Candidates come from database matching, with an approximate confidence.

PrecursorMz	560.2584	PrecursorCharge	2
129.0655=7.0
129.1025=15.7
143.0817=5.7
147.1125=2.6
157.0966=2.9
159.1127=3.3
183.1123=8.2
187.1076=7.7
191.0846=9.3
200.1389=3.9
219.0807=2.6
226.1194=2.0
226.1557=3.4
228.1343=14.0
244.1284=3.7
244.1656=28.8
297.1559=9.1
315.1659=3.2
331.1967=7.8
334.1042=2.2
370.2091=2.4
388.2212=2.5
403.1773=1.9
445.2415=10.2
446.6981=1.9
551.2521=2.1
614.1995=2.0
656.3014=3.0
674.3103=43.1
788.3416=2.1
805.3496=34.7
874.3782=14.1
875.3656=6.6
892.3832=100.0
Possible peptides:
1. AGVSMDNGGSPK (0.99)
Modifications: none
Mass error: -0.3 ppm
Matched intensity: 95%
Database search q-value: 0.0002
Protein match: FXYD domain-containing ion transport regulator (FXYD2, A0A8P0PAL3)
Location: 34-45
Taxon: Canis lupus
Neutral mass: 1118.502 Da
Residues whose order the peaks leave open: A1-G2, D6-N7
Annotation: 129.0655: b2 | 129.1025: y1-H2O | 147.1125: y1 | 157.0966: internal-GV | 159.1127: internal-VS-CO | 187.1076: internal-VS | 191.0846: internal-SM-CO | 200.1389: a3 | 219.0807: internal-SM | 226.1194: internal-GVS-H2O | 226.1557: y2-H2O | 228.1343: b3 | 244.1284: internal-GVS | 244.1656: y2 | 297.1559: b4-H2O | 315.1659: b4 | 331.1967: y3 | 334.1042: internal-SMD | 370.2091: y4-H2O | 388.2212: y4 | 403.1773: y8 2+ | 445.2415: y5 | 446.6981: y9 2+ | 551.2521: precursor-H2O 2+ | 656.3014: y7-H2O | 674.3103: y7 | 805.3496: y8 | 874.3782: y9-H2O | 875.3656: y9-NH3 | 892.3832: y9

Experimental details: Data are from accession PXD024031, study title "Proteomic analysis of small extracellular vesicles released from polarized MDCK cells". Origin (species): Canis lupus familiaris. Sample details: strain: MDCK; material: small extracellular vesicles (100,000 g pellet) from conditioned medium; medium: culture medium without fetal bovine serum. Digestion was done with trypsin. Acquired on Q Exactive.